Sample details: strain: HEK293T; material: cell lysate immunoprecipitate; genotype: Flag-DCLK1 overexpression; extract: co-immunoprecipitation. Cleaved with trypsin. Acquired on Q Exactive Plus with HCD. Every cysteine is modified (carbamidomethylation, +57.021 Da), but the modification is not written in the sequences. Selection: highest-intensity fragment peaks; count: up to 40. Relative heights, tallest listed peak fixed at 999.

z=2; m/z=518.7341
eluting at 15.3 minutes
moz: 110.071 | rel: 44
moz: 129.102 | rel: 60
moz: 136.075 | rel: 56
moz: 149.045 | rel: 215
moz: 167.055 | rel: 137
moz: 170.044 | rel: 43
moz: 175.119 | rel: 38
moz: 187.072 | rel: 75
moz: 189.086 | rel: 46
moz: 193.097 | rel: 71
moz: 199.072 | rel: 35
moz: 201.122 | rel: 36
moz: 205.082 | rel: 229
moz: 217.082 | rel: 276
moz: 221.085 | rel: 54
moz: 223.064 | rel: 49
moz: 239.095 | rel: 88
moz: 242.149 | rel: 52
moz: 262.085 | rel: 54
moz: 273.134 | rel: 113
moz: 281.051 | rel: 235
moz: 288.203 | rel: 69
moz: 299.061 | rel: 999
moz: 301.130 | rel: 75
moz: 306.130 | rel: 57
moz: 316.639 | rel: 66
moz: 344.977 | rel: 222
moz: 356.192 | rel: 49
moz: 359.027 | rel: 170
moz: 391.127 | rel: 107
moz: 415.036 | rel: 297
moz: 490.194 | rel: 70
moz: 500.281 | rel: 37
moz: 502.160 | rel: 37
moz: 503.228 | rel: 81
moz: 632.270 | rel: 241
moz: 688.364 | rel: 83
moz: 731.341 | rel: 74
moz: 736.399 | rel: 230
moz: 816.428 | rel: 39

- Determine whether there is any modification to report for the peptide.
  Yes, the peptide carries oxidation on M4.

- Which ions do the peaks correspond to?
  632.270 = b5+, 205.082 = y2+, 503.228 = b4+, 187.072 = y2-H2O+, 731.341 = b6+, 306.130 = y3+, 242.149 = b2+, 356.192 = b3+

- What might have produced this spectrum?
  LQNM[+15.9949]EVTDA
Probability: 0.99
Runners-up: none found

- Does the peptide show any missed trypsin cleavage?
  None were missed.

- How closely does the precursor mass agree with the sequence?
  A theoretical m/z of 518.7344 puts the error at -0.6 ppm.

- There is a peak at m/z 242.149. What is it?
  Peak at m/z 242.149, assigned b2+: the first 2 residues (LQ), charge 1+.